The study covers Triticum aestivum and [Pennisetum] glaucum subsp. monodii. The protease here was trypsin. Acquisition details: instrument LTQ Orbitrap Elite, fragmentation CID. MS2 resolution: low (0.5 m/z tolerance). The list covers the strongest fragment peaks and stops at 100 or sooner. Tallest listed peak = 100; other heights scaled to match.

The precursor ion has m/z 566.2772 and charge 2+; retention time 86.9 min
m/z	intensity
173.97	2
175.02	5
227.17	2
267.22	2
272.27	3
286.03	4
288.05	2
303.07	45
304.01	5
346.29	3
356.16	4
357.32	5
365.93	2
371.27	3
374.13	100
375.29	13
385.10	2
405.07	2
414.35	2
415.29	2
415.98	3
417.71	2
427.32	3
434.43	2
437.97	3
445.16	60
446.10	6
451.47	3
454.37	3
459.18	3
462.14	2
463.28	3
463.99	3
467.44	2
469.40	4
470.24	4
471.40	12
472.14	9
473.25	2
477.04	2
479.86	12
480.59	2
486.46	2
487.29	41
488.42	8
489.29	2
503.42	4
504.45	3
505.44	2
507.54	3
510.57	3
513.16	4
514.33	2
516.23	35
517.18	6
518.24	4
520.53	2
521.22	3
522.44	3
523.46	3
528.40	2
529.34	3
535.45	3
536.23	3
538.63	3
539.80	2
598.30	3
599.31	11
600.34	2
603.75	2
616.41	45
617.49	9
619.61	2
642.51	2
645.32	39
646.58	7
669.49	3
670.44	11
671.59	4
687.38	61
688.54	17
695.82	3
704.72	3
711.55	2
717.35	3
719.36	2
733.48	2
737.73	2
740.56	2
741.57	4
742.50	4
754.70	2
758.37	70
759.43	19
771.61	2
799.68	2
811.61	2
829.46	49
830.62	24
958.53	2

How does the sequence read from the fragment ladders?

Precursor at m/z 566.2772 and 2+, hence neutral mass 1130.540 Da.

y ions in order from the C-terminus, measured from water plus a proton (19.018):
y1 175.02: +156.00 = R
y 487.29: +312.27 = a mass that would fit R + R
y 616.41: +129.12 = E
y 687.38: +70.97 = A
y 758.37: +70.99 = A
y 829.46: +71.09 = A
y 958.53: +129.07 = E
From the end of the y ladder to the whole peptide (MH+): 173.02 = a gap, not read here

Beginning at a proton (1.007), read the b ions from the N-terminus:
b 173.97: +172.96 = a gap, not read here
b 445.16: +271.19 = a gap that may be D + R (this step gives no order)
b 516.23: +71.07 = A
b 645.32: +129.09 = E

Sequence with mass gaps: (172.96 Da)EAAAE(312.27 Da)R.

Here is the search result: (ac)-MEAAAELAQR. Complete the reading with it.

172.96 Da is (ac)-M, whose residues add up to 173.051.
312.27 Da is LAQ, whose residues add up to 312.180.
Total: 1130.539 Da calculated, 1130.540 Da from the precursor.

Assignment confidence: secure
Peak labels:
374.13	b3 or y3
758.37	y7
687.38	y6
445.16	b4
829.46	y8
616.41	y5
303.07	b2 or y2
487.29	y4
645.32	b6
516.23	b5
830.62	y8 iso1
759.43	y7 iso1
688.54	y6 iso1
479.86	y9++
599.31	y5-NH3
670.44	y6-NH3
617.49	y5 iso1
488.42	y4 iso1
446.10	b4 iso1
517.18	b5 iso1
175.02	y1
470.24	y4-NH3
671.59	y6-NH3 iso1
598.30	y5-H2O
173.97	b1
600.34	y5-NH3 iso1
958.53	y9